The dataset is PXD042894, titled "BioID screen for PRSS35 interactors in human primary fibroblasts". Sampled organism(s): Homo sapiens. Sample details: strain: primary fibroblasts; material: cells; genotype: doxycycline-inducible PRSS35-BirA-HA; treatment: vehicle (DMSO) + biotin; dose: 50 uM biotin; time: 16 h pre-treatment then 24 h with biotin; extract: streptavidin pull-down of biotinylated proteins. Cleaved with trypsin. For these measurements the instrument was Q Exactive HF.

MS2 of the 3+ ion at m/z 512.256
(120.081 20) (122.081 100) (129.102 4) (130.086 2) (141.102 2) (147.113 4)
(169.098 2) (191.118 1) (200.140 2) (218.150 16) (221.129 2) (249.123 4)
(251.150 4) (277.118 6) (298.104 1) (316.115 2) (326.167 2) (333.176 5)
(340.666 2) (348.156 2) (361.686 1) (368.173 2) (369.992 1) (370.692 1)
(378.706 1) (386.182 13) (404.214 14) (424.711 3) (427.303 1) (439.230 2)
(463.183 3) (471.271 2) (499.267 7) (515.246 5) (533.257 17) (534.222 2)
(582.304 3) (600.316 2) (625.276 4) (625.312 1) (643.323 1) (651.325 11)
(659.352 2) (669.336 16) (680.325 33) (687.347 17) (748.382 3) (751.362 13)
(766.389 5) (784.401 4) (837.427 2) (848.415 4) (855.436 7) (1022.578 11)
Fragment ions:
| m/z | ion |
|---|---|
| 147.113 | y(1) |
| 218.150 | y(2) |
| 333.176 | y(3) |
| 404.214 | y(4) |
| 533.257 | y(5) |
| 680.325 | y(6) |
| 340.666 | y(6)^2 |
| 751.362 | y(7) |
| 848.415 | y(8) |
| 424.711 | y(8)^2 |
| 249.123 | b(2) |
| 386.182 | b(3) |
| 499.267 | b(4) |
| 600.316 | b(5) |
| 687.347 | b(6) |
| 784.401 | b(7) |
| 855.436 | b(8) |
| 129.102 | y(1)-H2O |
| 130.086 | y(1)-NH3 |
| 200.140 | y(2)-H2O |
| 515.246 | y(5)-H2O |
| 368.173 | b(3)-H2O |
| 582.304 | b(5)-H2O |
| 669.336 | b(6)-H2O |
| 766.389 | b(7)-H2O |
| 837.427 | b(8)-H2O |
| 221.129 | a(2) |
| 471.271 | a(4) |
| 659.352 | a(6) |
| 141.102 | internal PA-CO |
| 169.098 | internal PA |
| 251.150 | internal HL |
| 277.118 | internal FE |
| 298.104 | internal EAD-H2O |
| 316.115 | internal EAD |
| 348.156 | internal AFE |
| 439.230 | internal HLTS |
| 463.183 | internal FEAD |
| 120.081 | immonium F |
Hits:
1. TFHLTSPAFEADAK (confidence 99%)
Molecular formula: C70H103N17O22 | Monoisotopic mass: 1533.7464 Da | Share of listed intensity explained: 64% | Bonds covered: 12 of 13 | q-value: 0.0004 | From protein: Inactive serine protease 35 (PRSS35, Q8N3Z0) | Species: Homo sapiens | Neutral mass: 1533.746 Da